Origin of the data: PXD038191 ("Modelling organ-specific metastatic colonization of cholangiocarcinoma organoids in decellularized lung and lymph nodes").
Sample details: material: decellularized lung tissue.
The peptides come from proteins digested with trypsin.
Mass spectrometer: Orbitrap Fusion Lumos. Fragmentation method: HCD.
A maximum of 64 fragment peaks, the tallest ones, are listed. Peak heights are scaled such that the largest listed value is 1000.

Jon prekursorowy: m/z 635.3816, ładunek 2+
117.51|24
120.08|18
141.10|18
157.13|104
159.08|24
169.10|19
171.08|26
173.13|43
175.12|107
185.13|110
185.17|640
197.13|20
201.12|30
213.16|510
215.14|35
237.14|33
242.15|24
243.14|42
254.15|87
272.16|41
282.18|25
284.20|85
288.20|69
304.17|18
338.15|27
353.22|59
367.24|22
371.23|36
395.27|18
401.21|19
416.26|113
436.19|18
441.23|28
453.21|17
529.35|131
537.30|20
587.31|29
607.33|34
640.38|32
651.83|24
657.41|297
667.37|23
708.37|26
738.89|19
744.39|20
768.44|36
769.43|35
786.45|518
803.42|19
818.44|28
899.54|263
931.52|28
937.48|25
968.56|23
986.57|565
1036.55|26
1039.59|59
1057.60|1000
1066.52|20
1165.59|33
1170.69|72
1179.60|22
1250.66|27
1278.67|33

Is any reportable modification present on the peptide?
No, none to report.

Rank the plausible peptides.
VLASLEQLQIR
Confidence in the match: almost certain, 99%

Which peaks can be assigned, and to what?
1057.60 y9
185.17 a2
986.57 y8
786.45 y6
213.16 b2
657.41 y5
899.54 y7
529.35 y4
416.26 y3
185.13 int(LA)
175.12 y1
157.13 int(LA-CO)
254.15 int(LAS-H2O)
284.20 b3
1170.69 y10
288.20 y2
1039.59 y9-H2O
353.22 b4-H2O
173.13 int(SL-CO)
243.14 int(LE)
272.16 int(LAS)
371.23 b4
768.44 y6-H2O
215.14 int(LE-CO)
769.43 y6-NH3
640.38 y5-NH3
201.12 int(SL)
242.15 int(QL)
159.08 int(AS)
968.56 y8-H2O
401.21 int(ASLE)

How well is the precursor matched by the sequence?
The calculated m/z comes out at 635.3799, for an error of +2.7 ppm.

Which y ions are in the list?
y1, y2, y3, y4, y5, y6, y7, y8, y9 and y10.

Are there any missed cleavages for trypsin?
It has none.